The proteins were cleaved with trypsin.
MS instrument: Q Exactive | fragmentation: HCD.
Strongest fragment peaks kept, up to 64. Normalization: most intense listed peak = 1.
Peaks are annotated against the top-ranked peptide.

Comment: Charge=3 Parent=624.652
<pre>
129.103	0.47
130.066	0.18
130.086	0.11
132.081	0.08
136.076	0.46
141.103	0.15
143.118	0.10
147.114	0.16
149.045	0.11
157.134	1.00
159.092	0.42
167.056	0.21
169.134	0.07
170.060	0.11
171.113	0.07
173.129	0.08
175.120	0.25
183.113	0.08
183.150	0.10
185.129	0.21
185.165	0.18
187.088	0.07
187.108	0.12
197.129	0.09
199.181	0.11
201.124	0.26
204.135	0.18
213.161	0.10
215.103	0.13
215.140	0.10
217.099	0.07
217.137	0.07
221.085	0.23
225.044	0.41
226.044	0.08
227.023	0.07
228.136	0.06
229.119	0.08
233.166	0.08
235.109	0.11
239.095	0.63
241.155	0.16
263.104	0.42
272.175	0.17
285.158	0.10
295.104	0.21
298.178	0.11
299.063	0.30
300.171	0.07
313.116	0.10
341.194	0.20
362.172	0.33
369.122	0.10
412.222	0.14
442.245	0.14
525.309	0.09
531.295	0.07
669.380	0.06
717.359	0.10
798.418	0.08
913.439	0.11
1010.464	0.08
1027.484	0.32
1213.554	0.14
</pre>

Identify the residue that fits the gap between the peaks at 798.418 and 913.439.
Measured gap 115.021 versus residue mass 115.027: a match to aspartate (D).

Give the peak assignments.
147.114 y1+ +K
204.135 y2+ +G
341.194 y3+ +H
442.245 y4+ +T
669.380 y6+ +NL
798.418 y7+ +E
913.439 y8+ +D
1027.484 y9+ +N
1213.554 y10+ +W
185.129 b2+ +AI
129.103 y1-H2O+
130.086 y1-NH3+
187.108 y2-NH3+
1010.464 y9-NH3+
157.134 a2+
362.172 int FDV
159.092 imm. W

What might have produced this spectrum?
1. AIFDVLWNDENLTHGK	0.99

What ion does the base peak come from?
The peak at m/z 157.134 is assigned to a2+, which represents the first 2 residues (AI), charge 1+, minus CO.

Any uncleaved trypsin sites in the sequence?
None present.